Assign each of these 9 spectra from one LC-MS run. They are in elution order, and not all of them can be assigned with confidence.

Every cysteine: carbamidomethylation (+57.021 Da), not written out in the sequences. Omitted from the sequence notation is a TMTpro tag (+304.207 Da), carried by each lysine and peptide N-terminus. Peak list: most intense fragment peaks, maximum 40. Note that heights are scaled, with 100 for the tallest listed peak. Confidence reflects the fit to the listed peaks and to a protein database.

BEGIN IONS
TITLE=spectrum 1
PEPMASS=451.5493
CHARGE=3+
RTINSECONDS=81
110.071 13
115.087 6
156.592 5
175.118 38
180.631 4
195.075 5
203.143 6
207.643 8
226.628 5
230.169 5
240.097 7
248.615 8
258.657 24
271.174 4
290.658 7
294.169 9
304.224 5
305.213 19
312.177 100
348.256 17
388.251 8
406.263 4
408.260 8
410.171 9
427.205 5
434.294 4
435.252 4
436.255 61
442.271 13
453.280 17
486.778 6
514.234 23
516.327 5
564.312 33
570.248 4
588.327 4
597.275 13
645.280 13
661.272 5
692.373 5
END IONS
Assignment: MQQM[+15.9949]SDHR
Match probability: 99%
Lower-ranked matches: none
Modified residues: oxidation on M4
Backbone bonds with an ion: 7 of 7
Cleavage: one end was not made by the enzyme
Residues whose order the peaks leave open: none
Fragment assignments: y1 at 175.118 | y2 at 312.177 | y2(2+) at 156.592 | y3 at 427.205 | y4 at 514.234 | y5 at 661.272 | b1 at 436.255 | b2 at 564.312 | b3 at 692.373 | y2-18 at 294.169 | y4-18(2+) at 248.615 | y5-64 at 597.275 | a1 at 408.260 | imm. H at 110.071 | whole tag at 305.213

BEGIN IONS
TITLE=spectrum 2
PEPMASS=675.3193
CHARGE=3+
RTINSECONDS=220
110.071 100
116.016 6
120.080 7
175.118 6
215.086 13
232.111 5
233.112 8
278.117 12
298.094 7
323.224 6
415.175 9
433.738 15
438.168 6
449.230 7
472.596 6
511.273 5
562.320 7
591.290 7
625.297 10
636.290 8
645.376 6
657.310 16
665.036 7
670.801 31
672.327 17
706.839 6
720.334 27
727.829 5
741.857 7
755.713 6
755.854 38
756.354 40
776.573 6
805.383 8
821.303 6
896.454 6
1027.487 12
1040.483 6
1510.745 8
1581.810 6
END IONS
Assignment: FREEPGCCVAVHCV
Match probability: 70%
Lower-ranked matches: none
Fragment assignments: y2 at 278.117 | y3 at 415.175 | b4(2+) at 433.738 | b8(2+) at 670.801 | b9(2+) at 720.334 | b10(2+) at 755.854 | b11(2+) at 805.383 | internal-HC at 298.094 | imm. H at 110.071 | imm. F at 120.080 | b10(2+) isotope at 756.354

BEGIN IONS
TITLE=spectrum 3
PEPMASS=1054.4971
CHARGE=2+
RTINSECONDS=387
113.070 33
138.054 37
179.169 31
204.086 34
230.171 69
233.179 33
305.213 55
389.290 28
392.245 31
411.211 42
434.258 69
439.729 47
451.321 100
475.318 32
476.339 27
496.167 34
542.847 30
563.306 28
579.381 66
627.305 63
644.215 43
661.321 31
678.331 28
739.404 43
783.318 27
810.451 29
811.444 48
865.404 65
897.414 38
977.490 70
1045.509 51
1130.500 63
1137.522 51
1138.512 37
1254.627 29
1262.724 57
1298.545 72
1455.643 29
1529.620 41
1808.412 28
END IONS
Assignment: EEDWICCACQK as its M+1 isotope
Match probability: 99%
Lower-ranked matches: none
Modified residues: only the fixed ones
Backbone bonds with an ion: 9 of 10
Residues whose order the peaks leave open: W4-I5
Fragment assignments: y1 at 451.321 | y2 at 579.381 | y3 at 739.404 | y4 at 810.451 | y6 at 1130.500 | b1 at 434.258 | b2 at 563.306 | b3 at 678.331 | b5 at 977.490 | b6 at 1137.522 | whole tag at 305.213

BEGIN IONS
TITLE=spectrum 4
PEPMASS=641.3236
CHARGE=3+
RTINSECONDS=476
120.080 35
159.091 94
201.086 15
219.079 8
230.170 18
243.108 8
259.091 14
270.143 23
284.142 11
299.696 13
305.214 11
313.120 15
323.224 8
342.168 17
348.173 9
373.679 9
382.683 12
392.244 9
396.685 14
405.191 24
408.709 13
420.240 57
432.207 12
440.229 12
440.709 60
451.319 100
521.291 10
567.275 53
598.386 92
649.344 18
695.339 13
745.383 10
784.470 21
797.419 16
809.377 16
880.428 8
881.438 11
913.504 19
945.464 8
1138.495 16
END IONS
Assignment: N[+0.9840]M[+15.9949]QNAEEWFK
Match probability: 99%
Lower-ranked matches: none
Modified residues: deamidation on N1 and oxidation on M2
Backbone bonds with an ion: 8 of 9
Residues whose order the peaks leave open: A5-E6
Fragment assignments: y1 at 451.319 | y2 at 598.386 | y2(2+) at 299.696 | y3 at 784.470 | y4 at 913.504 | b1 at 420.240 | b2 at 567.275 | b3 at 695.339 | b4 at 809.377 | b7 at 1138.495 | b4-64 at 745.383 | b6-64 at 945.464 | a1 at 392.244 | internal-AE at 201.086 | internal-QN at 243.108 | internal-EE at 259.091 | imm. F at 120.080 | imm. W at 159.091 | whole tag at 305.214

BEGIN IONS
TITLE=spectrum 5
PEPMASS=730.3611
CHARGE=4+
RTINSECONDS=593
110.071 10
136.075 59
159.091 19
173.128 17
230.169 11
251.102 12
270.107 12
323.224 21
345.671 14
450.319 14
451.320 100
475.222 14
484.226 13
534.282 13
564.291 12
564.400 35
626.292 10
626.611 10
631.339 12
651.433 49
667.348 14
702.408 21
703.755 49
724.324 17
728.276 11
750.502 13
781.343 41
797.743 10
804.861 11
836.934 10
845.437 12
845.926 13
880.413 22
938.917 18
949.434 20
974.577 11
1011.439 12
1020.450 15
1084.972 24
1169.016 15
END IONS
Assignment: DGSCGVSYVVQEPGDYEVSIK + a sodium ion in place of a proton (+21.982 Da) (site open)
Match probability: 90%
Lower-ranked matches: none
Fragment assignments: y1 at 451.320 | y2 at 564.400 | y3 at 651.433 | y4 at 750.502 | y9(2+) at 667.348 | y12(2+) at 845.437 | b3 at 564.291 | b4 at 724.324 | b5 at 781.343 | b6 at 880.413 | b7-18 at 949.434 | internal-SY at 251.102 | imm. Y at 136.075

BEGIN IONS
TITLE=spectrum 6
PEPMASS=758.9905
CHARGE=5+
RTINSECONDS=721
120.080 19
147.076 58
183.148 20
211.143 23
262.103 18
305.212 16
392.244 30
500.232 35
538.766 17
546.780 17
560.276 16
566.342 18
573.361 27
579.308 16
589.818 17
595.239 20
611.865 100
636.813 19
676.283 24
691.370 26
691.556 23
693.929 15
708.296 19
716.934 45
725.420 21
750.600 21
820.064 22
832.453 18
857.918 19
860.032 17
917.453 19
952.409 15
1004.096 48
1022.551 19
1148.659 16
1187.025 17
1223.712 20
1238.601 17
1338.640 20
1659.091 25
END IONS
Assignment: SPSDVKPLPSPDTDVPLSSVEIENPETSDQ as its M+3 isotope
Match probability: 60%
Lower-ranked matches: none
Fragment assignments: y1 at 147.076 | y2 at 262.103 | y6 at 676.283 | b1 at 392.244 | b4 at 691.370 | b6(2+) at 611.865 | b8(2+) at 716.934 | whole tag at 305.212

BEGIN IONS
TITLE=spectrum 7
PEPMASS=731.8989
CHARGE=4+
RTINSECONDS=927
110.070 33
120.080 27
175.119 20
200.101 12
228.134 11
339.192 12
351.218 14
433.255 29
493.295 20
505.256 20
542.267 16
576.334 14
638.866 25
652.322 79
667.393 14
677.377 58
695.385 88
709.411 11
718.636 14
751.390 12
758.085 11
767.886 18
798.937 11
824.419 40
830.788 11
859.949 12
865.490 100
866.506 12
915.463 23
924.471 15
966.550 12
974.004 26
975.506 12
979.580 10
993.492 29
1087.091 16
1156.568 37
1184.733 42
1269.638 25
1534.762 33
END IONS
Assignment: STTTIGLVQALGAHLYQNVFACVR as its M+1 isotope
Match probability: 99%
Lower-ranked matches: none
Modified residues: only the fixed ones
Backbone bonds with an ion: 13 of 23
Residues whose order the peaks leave open: S1-T2, I5-G6, L7-Q9, G12-H14, Q17-N18, A21-V23
Fragment assignments: y1 at 175.119 | y4 at 505.256 | y5 at 652.322 | y6 at 751.390 | y8 at 993.492 | y9 at 1156.568 | y10 at 1269.638 | y13 at 1534.762 | y13(2+) at 767.886 | y14(2+) at 824.419 | y15(2+) at 859.949 | b2 at 493.295 | b4 at 695.385 | b6 at 865.490 | b18(2+) at 1087.091 | y16-17(2+) at 915.463 | b3-18 at 576.334 | b4-18 at 677.377 | a4 at 667.393 | internal-QA at 200.101 | internal-VQ at 228.134 | internal-HLYQ at 542.267 | imm. H at 110.070 | imm. F at 120.080

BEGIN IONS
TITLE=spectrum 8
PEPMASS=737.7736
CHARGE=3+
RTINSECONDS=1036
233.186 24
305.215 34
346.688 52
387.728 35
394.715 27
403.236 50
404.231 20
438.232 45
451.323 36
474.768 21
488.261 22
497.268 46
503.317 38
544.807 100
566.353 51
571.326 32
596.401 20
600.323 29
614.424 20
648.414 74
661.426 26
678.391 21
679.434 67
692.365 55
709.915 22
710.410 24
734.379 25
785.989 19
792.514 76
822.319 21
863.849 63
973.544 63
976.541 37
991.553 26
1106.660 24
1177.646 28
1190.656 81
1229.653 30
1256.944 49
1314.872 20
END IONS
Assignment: QCVLSTLAQLLLDK as its M+1 isotope
Match probability: 90%
Lower-ranked matches: none
Modified residues: only the fixed ones
Backbone bonds with an ion: 6 of 13
Residues whose order the peaks leave open: Q1-V3, L4-A8, Q9-L10
Fragment assignments: y1 at 451.323 | y2 at 566.353 | y3 at 679.434 | y4 at 792.514 | b3 at 692.365 | b8 at 1177.646 | y3-18 at 661.426 | whole tag at 305.215

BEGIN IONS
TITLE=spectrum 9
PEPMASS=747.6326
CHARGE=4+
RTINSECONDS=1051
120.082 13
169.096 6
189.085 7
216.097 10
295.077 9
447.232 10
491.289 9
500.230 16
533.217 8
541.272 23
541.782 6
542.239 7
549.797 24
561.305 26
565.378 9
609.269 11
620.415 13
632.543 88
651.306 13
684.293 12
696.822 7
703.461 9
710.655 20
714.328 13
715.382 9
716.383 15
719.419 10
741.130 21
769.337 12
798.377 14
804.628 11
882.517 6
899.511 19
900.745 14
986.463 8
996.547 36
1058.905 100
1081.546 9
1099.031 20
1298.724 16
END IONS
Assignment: DACFTSLMNTLMTSLPALVQQQGR as its M+1 isotope
Match probability: 90%
Lower-ranked matches: none
Modified residues: only the fixed ones
Backbone bonds with an ion: 6 of 23
Residues whose order the peaks leave open: D1-C3, T5-S6, L7-L15, A17-L18, V19-R24
Fragment assignments: y6 at 715.382 | y8 at 899.511 | y9 at 996.547 | b3 at 651.306 | b4 at 798.377 | b6 at 986.463 | b7-18 at 1081.546 | imm. F at 120.082 | y6 isotope at 716.383

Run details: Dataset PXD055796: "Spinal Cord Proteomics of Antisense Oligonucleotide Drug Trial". organism=Homo sapiens. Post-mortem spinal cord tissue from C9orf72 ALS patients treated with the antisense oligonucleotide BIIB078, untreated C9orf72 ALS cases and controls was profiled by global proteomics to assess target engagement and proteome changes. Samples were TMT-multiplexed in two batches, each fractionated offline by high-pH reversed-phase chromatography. The sample: run type: fraction series; material: spinal cord tissue; extract: high-pH reversed-phase peptide fraction; fraction: 60. Protease for the digest: trypsin. Which instrument and fragmentation? Orbitrap Astral and HCD.